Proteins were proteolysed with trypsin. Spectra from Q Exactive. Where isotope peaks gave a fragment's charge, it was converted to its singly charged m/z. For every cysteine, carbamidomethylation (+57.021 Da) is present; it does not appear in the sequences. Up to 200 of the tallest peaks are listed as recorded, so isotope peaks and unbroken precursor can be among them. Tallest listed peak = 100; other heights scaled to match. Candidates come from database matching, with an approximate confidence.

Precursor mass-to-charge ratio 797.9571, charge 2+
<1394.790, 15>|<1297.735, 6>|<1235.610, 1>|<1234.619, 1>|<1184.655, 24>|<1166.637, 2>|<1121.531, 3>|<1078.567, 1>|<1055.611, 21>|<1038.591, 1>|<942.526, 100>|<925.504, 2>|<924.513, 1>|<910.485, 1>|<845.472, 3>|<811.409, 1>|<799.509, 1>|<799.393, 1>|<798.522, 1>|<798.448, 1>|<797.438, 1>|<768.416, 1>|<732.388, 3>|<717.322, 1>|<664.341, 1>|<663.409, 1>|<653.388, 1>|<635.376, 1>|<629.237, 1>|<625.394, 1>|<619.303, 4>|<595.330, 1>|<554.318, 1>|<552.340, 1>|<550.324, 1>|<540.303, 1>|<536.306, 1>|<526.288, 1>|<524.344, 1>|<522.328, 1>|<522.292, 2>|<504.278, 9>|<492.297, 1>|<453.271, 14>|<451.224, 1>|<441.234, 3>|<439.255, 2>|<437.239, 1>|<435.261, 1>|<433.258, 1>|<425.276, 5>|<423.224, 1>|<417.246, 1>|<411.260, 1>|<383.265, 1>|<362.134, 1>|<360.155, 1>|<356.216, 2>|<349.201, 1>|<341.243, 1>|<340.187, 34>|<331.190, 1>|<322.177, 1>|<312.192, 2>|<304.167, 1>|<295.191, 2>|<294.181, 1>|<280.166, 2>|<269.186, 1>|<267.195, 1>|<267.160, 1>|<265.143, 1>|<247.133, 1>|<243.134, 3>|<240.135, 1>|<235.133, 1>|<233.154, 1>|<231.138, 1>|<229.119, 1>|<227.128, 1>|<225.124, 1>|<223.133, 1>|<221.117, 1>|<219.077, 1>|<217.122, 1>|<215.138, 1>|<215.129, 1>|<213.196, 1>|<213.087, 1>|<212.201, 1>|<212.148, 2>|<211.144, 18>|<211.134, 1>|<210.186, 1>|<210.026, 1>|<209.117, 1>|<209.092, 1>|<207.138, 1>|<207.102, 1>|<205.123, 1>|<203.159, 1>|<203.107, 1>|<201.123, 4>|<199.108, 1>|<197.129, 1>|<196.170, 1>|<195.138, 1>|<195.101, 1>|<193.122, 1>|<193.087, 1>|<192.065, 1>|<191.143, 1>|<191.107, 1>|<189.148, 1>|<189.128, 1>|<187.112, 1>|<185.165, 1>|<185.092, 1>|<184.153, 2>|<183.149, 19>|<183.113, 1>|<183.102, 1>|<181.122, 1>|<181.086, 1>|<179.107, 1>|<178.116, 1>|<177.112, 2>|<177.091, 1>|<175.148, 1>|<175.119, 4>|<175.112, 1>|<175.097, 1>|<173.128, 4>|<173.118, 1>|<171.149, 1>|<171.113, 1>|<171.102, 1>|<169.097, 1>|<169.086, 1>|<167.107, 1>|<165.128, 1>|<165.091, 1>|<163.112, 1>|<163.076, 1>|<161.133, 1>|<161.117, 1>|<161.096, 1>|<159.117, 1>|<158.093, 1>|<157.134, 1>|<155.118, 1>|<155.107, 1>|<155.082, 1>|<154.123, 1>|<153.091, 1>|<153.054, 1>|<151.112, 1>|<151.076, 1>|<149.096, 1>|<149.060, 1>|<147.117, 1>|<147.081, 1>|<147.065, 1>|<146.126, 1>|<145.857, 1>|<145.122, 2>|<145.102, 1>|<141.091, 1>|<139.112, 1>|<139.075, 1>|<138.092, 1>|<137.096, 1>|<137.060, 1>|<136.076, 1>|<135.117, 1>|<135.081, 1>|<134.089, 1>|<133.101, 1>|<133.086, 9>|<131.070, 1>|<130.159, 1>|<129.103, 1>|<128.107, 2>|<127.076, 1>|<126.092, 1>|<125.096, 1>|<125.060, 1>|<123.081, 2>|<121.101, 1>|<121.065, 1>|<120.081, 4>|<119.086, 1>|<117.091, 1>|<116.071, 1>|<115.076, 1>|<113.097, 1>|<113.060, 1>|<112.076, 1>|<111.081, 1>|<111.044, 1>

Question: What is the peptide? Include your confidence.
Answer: VTPLELPLLDSLER
Confidence: 99%
Lower-ranked matches: none in contention

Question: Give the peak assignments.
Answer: y1-17 158.093, int(TP-28) 171.113, a2 173.128, y1 175.119, b2-18 183.113, int(PL-28) 183.149, int(PL-28) 13C 184.153, int(TP) 199.108, b2 201.123, int(PL) 211.144, int(PL) 13C 212.148, int(LE-28) 215.138, int(LE-18) 225.124, int(LD) 229.119, int(LE) 243.134, b3-18 280.166, int(TPL-18) 294.181, int(TPL) 312.192, int(PLE-18) 322.177, int(PLE) 340.187, int(LEL) 356.216, a4 383.265, b4 411.260, y3 417.246, int(PLLD) 439.255, int(TPLE) 441.234, int(PLEL) 453.271, y4 504.278, b5-18 522.292, int(PLLDS) 526.288, b5 540.303, int(PLELP) 550.324, y5 619.303, a6 625.394, b6-18 635.376, b6 653.388, int(PLELPL) 663.409, y6 732.388, y7 845.472, y8-18 924.513, y8-17 925.504, y8 942.526, y9-17 1038.591, y9 1055.611, y10-18 1166.637, y10 1184.655, y11 1297.735, y12 1394.790

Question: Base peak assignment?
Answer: m/z 942.526, ion y8, the last 8 residues (PLLDSLER), charge 1+.

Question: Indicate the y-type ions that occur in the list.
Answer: y1, y3, y4, y5, y6, y7, y8, y9, y10, y11 and y12.